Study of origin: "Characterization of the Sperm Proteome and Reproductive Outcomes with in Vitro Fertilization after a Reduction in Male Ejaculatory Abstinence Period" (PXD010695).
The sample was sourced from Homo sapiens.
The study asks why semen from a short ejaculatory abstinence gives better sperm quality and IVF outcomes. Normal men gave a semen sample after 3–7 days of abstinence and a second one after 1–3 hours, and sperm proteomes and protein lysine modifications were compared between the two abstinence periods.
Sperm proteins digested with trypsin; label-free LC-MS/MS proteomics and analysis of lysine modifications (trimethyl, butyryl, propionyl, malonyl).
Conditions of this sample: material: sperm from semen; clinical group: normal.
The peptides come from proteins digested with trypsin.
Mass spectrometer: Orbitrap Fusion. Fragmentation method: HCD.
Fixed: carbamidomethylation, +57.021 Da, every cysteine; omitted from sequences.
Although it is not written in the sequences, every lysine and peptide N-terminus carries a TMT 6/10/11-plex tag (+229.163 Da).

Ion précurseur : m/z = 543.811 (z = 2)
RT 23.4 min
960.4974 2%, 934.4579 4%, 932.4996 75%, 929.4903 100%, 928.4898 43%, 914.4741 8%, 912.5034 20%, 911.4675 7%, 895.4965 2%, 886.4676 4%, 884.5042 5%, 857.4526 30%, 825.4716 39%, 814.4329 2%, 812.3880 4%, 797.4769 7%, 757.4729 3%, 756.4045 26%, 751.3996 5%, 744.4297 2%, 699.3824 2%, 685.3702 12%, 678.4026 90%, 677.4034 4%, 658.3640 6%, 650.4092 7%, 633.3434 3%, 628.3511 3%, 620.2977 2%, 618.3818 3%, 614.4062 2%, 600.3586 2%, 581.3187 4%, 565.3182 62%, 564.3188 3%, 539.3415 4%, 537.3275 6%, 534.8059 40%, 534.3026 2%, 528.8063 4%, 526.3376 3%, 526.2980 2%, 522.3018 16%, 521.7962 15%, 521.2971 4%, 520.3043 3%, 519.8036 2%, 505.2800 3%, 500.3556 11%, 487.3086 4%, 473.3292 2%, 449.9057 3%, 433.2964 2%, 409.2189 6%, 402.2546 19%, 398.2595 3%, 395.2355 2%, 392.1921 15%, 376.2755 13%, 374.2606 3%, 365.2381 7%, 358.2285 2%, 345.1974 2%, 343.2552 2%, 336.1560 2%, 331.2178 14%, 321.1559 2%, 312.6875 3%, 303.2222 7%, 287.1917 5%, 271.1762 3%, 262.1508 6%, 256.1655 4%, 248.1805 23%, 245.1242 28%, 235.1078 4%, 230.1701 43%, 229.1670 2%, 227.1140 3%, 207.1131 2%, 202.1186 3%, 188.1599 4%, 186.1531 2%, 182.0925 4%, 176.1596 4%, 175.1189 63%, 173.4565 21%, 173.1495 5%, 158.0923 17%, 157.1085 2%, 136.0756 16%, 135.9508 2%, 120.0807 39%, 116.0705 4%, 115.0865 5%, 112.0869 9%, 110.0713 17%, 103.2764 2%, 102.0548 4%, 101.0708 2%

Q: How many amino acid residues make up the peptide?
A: 7 residues long.

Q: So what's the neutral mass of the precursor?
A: 1085.607 Da, found by subtracting 1.00728 from the m/z and multiplying the difference by 2.

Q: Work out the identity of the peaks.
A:
mz,ion
175.1189,y1 +R
262.1508,y2 +S
409.2189,y3 +F
522.3018,y4 +L
685.3702,y5 +Y
756.4045,y6 +A
331.2178,b1 +T
402.2546,b2 +A
565.3182,b3 +Y
678.4026,b4 +L
825.4716,b5 +F
912.5034,b6 +S
157.1085,y1-H2O
158.0923,y1-NH3
245.1242,y2-NH3
392.1921,y3-NH3
505.2800,y4-NH3
303.2222,a1
374.2606,a2
537.3275,a3
650.4092,a4
797.4769,a5
884.5042,a6
534.8059,p-H2O^2
207.1131,internal AY-CO
235.1078,internal AY
112.0869,Imm-R-NH3
120.0807,Imm-F
136.0756,Imm-Y
230.1701,tag ion

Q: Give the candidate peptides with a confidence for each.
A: TAYLFSR 0.99

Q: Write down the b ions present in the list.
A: b1, b2, b3, b4, b5 and b6.

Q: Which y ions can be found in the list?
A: y1, y2, y3, y4, y5 and y6.